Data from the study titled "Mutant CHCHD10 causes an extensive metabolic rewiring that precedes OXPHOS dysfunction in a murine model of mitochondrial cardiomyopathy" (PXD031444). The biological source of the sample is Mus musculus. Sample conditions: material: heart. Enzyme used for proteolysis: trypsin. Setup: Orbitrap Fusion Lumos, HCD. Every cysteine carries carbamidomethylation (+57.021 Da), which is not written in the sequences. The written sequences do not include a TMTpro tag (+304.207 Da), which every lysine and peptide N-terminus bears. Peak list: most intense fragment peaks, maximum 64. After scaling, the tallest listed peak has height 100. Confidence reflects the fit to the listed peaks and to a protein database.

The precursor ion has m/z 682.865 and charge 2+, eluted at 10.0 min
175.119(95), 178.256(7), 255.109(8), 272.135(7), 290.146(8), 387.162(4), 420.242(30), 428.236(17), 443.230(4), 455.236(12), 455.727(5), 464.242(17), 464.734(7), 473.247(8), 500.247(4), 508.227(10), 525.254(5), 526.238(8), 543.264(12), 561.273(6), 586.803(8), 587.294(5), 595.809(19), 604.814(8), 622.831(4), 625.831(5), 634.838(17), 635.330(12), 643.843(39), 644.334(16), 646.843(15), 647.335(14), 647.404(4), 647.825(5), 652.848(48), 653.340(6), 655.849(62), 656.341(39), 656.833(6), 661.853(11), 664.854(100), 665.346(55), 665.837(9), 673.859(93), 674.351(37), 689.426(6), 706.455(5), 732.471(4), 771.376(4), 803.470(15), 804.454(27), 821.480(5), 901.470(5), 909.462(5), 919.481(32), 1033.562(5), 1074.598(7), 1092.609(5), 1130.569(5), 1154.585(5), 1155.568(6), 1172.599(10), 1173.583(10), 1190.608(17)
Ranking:
* DLRDDRDR | 99%
Modifications: only the fixed ones
Elemental formula: C48[13C]7H94N18[15N]2O20
Cleavages seen: 6 of 7
From protein: Eukaryotic translation initiation factor 3 subunit A (Eif3a, P23116)
Position in protein: 1252-1259
Species: Mus musculus
Precursor neutral mass: 1363.715 Da
Order not fixed by the main ion series: L2-R3
Fragment ions:
y1+ 175.119
y2-H2O+ 272.135
y2+ 290.146
int RDD 387.162
b1+ 420.242
y3-H2O+ 428.236
y7-H2O++ 464.242
y7-NH3++ 464.734
y7++ 473.247
int LRDD 500.247
y4-H2O+ 543.264
y4+ 561.273
b7-H2O++ 586.803
b7-NH3++ 587.294
b7++ 595.809
precursor-H2O++ 673.859
precursor-NH3++ 674.351
b3+ 689.426
b4+ 804.454
b5-H2O+ 901.470
b5+ 919.481
b7-H2O+ 1172.599
b7-NH3+ 1173.583
b7+ 1190.608